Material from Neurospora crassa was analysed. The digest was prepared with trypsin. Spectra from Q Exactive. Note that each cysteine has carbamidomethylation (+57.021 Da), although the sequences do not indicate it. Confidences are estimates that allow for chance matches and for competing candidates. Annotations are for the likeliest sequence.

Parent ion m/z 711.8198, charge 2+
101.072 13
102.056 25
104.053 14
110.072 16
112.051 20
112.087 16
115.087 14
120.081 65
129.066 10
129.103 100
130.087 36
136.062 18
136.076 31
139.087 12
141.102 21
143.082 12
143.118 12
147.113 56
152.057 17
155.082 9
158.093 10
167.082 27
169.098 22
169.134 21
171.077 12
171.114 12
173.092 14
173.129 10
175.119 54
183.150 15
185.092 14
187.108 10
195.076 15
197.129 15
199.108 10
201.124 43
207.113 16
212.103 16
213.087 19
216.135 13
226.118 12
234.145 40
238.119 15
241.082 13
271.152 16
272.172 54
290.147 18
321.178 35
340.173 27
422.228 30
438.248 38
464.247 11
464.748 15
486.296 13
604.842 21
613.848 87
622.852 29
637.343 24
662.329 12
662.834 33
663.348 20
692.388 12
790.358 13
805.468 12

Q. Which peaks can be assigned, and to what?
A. 129.103 y1-H2O | 147.113 y1 | 234.145 y2 | 130.087 y1-NH3 | 321.178 y3 | 662.834 parent-H3PO4^2 | 422.228 y4 | 340.173 b3-H3PO4 | 112.087 immonium R-NH3 | 271.152 b2 | 464.748 y8^2 | 216.135 y2-H2O | 790.358 b7-H3PO4

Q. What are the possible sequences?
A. RNS[Phospho]GIS[Phospho]LLTSSK
Reliability: 0.99

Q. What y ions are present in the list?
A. y1, y2, y3, y4 and y8.

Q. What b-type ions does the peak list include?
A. b2.

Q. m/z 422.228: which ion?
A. That peak, m/z 422.228, is y4: the last 4 residues (TSSK), charge 1+.

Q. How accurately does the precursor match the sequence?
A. Expected m/z 711.8231; deviation -4.7 ppm.